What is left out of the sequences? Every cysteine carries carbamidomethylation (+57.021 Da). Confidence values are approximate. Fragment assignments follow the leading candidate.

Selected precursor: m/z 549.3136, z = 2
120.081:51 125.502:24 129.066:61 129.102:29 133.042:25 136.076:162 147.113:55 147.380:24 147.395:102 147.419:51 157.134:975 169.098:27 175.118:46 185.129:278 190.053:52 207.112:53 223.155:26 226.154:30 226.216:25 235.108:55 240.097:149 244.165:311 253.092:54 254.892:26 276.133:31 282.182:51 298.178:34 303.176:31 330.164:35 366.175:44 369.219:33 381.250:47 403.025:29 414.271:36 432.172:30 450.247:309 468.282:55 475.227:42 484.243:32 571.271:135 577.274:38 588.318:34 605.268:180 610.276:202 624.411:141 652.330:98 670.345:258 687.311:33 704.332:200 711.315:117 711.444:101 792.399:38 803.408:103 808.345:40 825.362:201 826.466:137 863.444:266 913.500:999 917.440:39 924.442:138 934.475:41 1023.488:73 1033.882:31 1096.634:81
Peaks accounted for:
- 129.10: y1-H2O
- 147.11: y1
- 157.13: a2
- 185.13: b2
- 226.15: y2-H2O
- 244.17: y2
- 282.18: PIA internal
- 298.18: SPI internal
- 381.25: PIAV internal
- 414.27: y4
- 571.27: b6
- 624.41: y6
- 711.44: y7
- 826.47: y8
- 913.50: y9
Top candidate: AISDSPIAVPK (0.99)
Mods: none; Bonds covered: 8 of 10

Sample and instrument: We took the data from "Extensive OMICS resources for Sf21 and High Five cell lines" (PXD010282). The study covers Spodoptera frugiperda and Trichoplusia ni. Recorded for this sample: strain: High Five; material: cells; extract: tryptic peptides, high pH reversed-phase prefractionated; method: MaxQuant Andromeda peak list, HCD FTMS. Cleaved with trypsin. Processing: isotope clusters collapsed and converted to charge 1; other peaks left as measured.